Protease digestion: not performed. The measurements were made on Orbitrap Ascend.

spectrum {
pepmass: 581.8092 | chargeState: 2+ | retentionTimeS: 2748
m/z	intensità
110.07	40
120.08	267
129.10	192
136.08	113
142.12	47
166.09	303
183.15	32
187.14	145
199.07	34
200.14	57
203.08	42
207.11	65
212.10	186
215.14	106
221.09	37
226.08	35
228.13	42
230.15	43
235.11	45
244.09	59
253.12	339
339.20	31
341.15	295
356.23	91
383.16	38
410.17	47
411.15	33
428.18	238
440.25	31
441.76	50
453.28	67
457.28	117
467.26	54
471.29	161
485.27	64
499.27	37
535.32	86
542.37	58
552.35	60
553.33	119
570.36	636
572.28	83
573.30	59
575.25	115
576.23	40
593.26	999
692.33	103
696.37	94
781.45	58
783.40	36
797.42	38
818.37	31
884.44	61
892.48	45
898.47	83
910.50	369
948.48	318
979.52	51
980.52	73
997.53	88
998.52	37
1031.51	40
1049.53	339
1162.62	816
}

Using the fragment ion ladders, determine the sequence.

In neutral form, the 2+ precursor at m/z 581.8092 has a mass of 1161.604 Da.

y ladder (C-terminus first), start = water + proton (19.018):
y1 166.09: +147.07 = F
y2 253.12: +87.03 = S
y? 593.26: +340.14 = an unassigned stretch
y? 692.33: +99.07 = V
y? 948.48: +256.15 = tentatively K + Q, order unknown
y? 1049.53: +101.05 = T
Delta mass, final y ion to intact peptide (MH+): 113.08 = L/I

b ladder as read from the N-terminus, with a proton (1.007) as the base:
b2 215.14: +214.13 = tentatively L/I + T, order unknown
b4 471.29: +256.15 = tentatively K + Q, order unknown
b5 570.36: +99.07 = V
b7 781.45: +211.09 = tentatively N + P, order unknown
b8 910.50: +129.05 = E
b9 997.53: +87.03 = S
From the last b ion to the whole peptide (MH+, less water): 147.07 = F

Reading, N- to C-terminus: LT(256.15 Da)V(211.09 Da)ESF (unresolved stretches are given as masses). Read L as L or I.

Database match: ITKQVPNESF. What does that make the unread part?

KQ accounts for the 256.15 gap (calc. 256.154).
PN accounts for the 211.09 gap (calc. 211.096).
Peptide mass: 1161.603 Da (calculated).

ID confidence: 99%
Fragment matches:
y5	593.26
prec	1162.62
b5	570.36
b8	910.50
y2	253.12
y9	1049.53
y8	948.48
y1	166.09
int PNE	341.15
F immonium	120.08
int PNES	428.18
int PN	212.10
b4	471.29
a2	187.14
b5-NH3	553.33
int TKQV	457.28
y5-H2O	575.25
b2	215.14
y6	692.33
int KQV	356.23
b9	997.53
b4-H2O	453.28
b5-H2O	552.35
int NE	244.09
b7	781.45
a5	542.37
int QV-CO	200.14
b9-H2O	979.52
y2-H2O	235.11
int TK	230.15
int QV	228.13
y9-H2O	1031.51
y5-NH3	576.23
b9 2+	499.27
int NE-H2O	226.08